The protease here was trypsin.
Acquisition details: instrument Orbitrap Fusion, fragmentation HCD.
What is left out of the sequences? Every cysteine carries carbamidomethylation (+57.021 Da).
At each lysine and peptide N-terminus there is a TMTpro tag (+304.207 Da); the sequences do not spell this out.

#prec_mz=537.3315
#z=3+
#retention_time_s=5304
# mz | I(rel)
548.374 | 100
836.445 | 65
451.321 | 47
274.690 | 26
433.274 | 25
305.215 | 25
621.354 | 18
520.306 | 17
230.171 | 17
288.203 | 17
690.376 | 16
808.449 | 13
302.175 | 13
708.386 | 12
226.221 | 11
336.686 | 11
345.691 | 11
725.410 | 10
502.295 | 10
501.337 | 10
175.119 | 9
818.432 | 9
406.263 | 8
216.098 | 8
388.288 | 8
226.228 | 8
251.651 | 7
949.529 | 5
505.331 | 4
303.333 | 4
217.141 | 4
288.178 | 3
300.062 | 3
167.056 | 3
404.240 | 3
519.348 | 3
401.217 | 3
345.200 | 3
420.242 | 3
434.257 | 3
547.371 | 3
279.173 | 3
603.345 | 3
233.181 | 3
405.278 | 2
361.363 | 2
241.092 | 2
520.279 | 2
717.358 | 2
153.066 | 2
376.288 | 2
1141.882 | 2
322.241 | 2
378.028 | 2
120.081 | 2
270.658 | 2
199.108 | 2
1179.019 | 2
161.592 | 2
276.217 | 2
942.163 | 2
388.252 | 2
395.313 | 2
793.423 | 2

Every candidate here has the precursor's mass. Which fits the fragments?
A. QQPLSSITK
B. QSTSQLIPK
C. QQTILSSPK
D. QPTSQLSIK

B, QSTSQLIPK. Counting the matched b and y ions gives 2 for A, 9 for B, 4 for C and 2 for D.

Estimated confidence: confident, 99%
Identified fragments: {"internal SQ": 216.098, "y2^2": 274.690, "intact tag": 305.215, "a1": 405.278, "b1": 433.274, "y1": 451.321, "b2-H2O": 502.295, "b2": 520.306, "y2": 548.374, "b3-H2O": 603.345, "b3": 621.354, "b4-H2O": 690.376, "b4": 708.386, "a5": 808.449, "b5-H2O": 818.432, "b5": 836.445, "b6": 949.529}